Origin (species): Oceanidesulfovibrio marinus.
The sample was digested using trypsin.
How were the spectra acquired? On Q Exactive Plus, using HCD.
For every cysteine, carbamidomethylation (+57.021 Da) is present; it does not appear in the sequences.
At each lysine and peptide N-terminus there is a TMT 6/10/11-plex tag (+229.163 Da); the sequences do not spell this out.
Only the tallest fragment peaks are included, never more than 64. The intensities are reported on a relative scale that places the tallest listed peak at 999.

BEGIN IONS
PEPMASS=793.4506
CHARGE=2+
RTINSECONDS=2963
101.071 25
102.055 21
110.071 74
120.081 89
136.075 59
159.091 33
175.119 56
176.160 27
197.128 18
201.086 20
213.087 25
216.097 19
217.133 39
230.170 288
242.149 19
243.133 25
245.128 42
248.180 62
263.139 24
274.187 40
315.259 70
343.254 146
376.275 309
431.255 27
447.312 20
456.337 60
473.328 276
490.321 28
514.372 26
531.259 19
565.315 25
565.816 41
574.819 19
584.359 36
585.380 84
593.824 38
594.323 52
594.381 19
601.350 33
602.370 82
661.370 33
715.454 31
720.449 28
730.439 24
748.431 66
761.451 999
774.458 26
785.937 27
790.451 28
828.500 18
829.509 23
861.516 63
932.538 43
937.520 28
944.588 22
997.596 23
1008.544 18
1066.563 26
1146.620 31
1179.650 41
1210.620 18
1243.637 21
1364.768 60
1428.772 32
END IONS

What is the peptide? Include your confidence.
ILEYLSM[+15.9949]DK
Confidence: very strong
Close rivals: nothing close

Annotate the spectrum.
376.275 [y1], 1243.637 [y8], 343.254 [b1], 456.337 [b2], 585.380 [b3], 1210.620 [b8], 661.370 [y4-CH4SO], 774.458 [y5-CH4SO], 937.520 [y6-CH4SO], 1066.563 [y7-CH4SO], 1179.650 [y8-CH4SO], 730.439 [b4-H2O], 1146.620 [b8-CH4SO], 315.259 [a1], 761.451 [precursor-CH4SO 2+], 102.055 [imm. E], 136.075 [imm. Y], 230.170 [cleaved tag]

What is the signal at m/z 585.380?
The ion at m/z 585.380 is b3, corresponding to the first 3 residues (ILE), charge 1+.

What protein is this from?
Dystroglycan-type cadherin-like domain-containing protein (E8L03_03300, A0ABX6NBN9), residues 272 to 280; the same sequence is also encoded elsewhere (other genes: 1).